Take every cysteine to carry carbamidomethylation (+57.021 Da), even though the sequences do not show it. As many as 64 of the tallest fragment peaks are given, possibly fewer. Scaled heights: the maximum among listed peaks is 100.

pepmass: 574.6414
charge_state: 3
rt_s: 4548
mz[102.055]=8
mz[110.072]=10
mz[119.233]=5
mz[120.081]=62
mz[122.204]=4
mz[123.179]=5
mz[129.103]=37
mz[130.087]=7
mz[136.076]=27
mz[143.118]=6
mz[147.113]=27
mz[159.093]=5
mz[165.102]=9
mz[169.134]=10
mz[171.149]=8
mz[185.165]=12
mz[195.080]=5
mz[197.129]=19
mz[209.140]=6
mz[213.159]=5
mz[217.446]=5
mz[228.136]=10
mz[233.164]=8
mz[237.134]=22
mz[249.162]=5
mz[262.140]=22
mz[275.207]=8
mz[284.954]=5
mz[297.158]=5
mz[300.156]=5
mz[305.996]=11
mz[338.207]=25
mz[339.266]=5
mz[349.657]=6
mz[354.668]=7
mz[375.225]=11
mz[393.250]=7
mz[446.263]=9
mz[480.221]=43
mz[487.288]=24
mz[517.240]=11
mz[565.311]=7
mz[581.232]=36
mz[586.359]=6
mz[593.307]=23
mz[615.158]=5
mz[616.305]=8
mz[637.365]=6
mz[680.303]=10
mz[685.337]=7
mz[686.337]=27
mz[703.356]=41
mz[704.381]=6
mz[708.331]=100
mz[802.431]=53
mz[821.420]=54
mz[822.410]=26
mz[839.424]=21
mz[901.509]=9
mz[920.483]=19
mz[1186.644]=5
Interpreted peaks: 147.11 [y1], 262.14 [y2], 375.23 [y3], 446.26 [y4], 703.36 [y6], 802.43 [y7], 901.51 [y8], 565.31 [y10++], 237.13 [b2], 480.22 [b4], 593.31 [b5], 297.16 [b5++], 708.33 [b6], 354.67 [b6++], 821.42 [b7], 920.48 [b8], 129.10 [y1-H2O], 130.09 [y1-NH3], 686.34 [y6-NH3], 209.14 [a2], 185.17 [internal-IV-CO], 213.16 [internal-IV], 228.14 [internal-NI], 300.16 [internal-ALD], 102.06 [E immonium], 110.07 [H immonium]
Peptide call: HVENIDIVVQEALDK
Reliability: very high
Formula: C75H124N20O26
Monoisotopic mass: 1720.8996 Da
Precursor mass error: +1.6 ppm
Matched intensity: 58%
From protein: tRNA N6-adenosine threonylcarbamoyltransferase (tsaD, Q18CP0)
Location: 54-68
Precursor neutral mass: 1720.902 Da

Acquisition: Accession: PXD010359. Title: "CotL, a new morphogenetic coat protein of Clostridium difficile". The origin of the sample is Clostridioides difficile 630. Digestion protease: trypsin. The measurements used Q Exactive HF as the mass spectrometer and HCD for fragmentation.